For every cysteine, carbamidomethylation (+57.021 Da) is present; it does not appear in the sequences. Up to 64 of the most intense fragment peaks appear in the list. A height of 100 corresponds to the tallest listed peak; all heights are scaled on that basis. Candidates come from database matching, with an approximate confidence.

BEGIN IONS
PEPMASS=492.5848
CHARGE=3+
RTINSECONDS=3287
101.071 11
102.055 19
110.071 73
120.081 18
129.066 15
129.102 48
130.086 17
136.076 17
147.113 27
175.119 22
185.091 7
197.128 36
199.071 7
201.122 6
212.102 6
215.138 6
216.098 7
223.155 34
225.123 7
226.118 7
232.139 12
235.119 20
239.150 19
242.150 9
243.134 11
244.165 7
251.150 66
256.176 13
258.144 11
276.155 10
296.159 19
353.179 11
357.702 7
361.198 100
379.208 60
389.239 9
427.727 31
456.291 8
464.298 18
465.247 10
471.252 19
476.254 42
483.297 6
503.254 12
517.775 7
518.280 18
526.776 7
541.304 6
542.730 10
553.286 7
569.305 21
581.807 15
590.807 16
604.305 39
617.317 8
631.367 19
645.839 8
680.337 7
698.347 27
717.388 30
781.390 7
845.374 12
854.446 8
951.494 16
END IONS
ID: VRPSEEM[Oxidation]IELEK
Reliability: firm
PTMs: oxidation on M7 | Error: -0.8 ppm | Bond coverage: 8 of 11 | Protein: PALM2-AKAP2 fusion protein (Pakap, O54931) | Protein's organism: Mus musculus | Stretches of unproven order: V1-R2, P3-E5
Peak assignments:
* 129.102 = y1-H2O+
* 147.113 = y1+
* 698.347 = b6+
* 569.305 = b5+
* 239.150 = b2-NH3+
* 471.252 = p-CH4SO+++
* 102.055 = immonium E
* 631.367 = y5+
* 120.081 = b2-NH3++
* 518.280 = y4+
* 130.086 = y1-NH3+
* 256.176 = b2+
* 845.374 = b7+
* 258.144 = y2-H2O+
* 276.155 = y2+
* 389.239 = y3+
* 680.337 = b6-H2O+

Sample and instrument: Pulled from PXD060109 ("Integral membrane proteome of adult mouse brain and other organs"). Origin (species): Mus musculus. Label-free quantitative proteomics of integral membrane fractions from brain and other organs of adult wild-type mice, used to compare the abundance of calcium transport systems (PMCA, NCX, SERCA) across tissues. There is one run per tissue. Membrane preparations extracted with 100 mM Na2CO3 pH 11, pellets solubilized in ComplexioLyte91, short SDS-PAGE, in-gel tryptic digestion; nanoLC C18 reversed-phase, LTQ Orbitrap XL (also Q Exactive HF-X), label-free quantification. Digestion of the proteins employed trypsin.